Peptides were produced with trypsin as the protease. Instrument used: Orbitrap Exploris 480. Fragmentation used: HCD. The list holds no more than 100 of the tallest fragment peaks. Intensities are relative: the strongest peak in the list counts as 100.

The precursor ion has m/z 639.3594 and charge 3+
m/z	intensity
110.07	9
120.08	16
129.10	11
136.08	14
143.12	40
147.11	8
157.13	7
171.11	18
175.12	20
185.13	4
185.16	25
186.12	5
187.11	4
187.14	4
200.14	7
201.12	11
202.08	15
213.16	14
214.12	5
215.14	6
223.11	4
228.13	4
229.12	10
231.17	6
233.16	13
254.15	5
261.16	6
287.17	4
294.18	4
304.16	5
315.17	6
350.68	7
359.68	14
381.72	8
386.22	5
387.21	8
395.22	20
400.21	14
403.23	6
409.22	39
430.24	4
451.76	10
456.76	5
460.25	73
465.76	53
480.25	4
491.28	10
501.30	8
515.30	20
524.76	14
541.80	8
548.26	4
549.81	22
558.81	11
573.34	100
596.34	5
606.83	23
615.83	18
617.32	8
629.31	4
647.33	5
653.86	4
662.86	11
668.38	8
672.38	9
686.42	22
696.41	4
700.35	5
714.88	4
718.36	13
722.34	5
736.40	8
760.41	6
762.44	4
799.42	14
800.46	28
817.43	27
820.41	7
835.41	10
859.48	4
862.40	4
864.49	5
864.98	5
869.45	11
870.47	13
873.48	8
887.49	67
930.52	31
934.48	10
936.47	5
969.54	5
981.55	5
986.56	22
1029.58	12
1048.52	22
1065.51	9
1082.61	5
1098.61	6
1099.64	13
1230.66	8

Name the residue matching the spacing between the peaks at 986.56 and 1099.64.
The match is leucine or isoleucine (L/I): gap 113.08, residue mass 113.08.

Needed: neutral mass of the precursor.
With 1.00728 as the proton mass, (m/z − 1.00728) × 3 = 1915.056 Da.

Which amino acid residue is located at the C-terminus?
Arginine, i.e. R.

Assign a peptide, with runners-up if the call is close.
AVTAHHTVLVSNIIGVER
Match probability: 99%
Not ruled out: -

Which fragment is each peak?
ion	m/z
y1	175.12
y2	304.16
y3	403.23
y4	460.25
y5	573.34
y5^2	287.17
y6	686.42
y7	800.46
y8	887.49
y9	986.56
y10	1099.64
y16^2	873.48
b2	171.11
b5	480.25
b6	617.32
b7	718.36
b7^2	359.68
b8	817.43
b8^2	409.22
b9	930.52
b9^2	465.76
b10	1029.58
b10^2	515.30
b11^2	558.81
b12	1230.66
b12^2	615.83
b13^2	672.38
y8-NH3	870.47
y9-NH3	969.54
y10-NH3	1082.61
y16-H2O^2	864.49
y16-NH3^2	864.98
b3-H2O	254.15
b7-H2O	700.35
b7-H2O^2	350.68
b8-H2O	799.42
b8-H2O^2	400.21
b9-H2O^2	456.76
b11-H2O	1098.61
b11-H2O^2	549.81
b12-H2O^2	606.83
a2	143.12
int(VL-CO)	185.16
int(VS)	187.11
int(NI-CO)	200.14
int(VT)	201.12
int(SN)	202.08
int(VL)	213.16
int(NI)	228.13
int(VE)	229.12
int(SNI)	315.17
Imm-H	110.07

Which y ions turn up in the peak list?
y1, y2, y3, y4, y5, y6, y7, y8, y9, y10 and y16.

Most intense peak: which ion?
m/z 573.34: y5, the last 5 residues (IGVER), charge 1+.

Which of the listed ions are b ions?
b2, b5, b6, b7, b8, b9, b10, b11, b12 and b13.